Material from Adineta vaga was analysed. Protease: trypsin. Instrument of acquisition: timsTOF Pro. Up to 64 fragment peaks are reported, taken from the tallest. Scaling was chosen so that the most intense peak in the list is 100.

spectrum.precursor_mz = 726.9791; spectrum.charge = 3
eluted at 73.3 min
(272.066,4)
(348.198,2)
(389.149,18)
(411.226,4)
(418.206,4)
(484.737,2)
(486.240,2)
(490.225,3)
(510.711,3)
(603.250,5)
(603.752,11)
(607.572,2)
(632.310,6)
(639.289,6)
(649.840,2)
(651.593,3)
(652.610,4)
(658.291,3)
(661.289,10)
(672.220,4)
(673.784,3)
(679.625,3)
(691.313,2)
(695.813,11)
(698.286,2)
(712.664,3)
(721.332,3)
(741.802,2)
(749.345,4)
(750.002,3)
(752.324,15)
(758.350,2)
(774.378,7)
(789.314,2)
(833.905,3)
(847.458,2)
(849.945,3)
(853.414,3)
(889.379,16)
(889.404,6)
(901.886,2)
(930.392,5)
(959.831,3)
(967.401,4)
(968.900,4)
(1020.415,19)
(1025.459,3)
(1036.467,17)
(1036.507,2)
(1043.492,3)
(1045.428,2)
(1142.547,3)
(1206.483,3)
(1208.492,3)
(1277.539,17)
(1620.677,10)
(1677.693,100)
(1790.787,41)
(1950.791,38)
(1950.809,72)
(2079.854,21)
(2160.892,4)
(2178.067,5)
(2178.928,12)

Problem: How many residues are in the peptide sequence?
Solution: Number of residues: 18.

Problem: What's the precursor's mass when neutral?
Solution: 2177.915 Da; that is (m/z − 1.00728) times 3.

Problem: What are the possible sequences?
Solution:
#1 VEC(cam)IGDDIAWMHFDEEGR 99%

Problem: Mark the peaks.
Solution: [(490.23, "y4"), (752.32, "y6"), (889.38, "y7"), (1020.42, "y8"), (510.71, "y8²⁺"), (1206.48, "y9"), (603.75, "y9²⁺"), (1277.54, "y10"), (695.81, "y11²⁺"), (1620.68, "y13"), (1677.69, "y14"), (1790.79, "y15"), (1950.81, "y16"), (2079.85, "y17"), (389.15, "b3"), (789.31, "b7"), (967.40, "y16-NH3²⁺"), (2178.93, "parent")]

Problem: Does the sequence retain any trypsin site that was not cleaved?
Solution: Zero.

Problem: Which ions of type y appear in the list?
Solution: y4, y6, y7, y8, y9, y10, y11, y13, y14, y15, y16 and y17.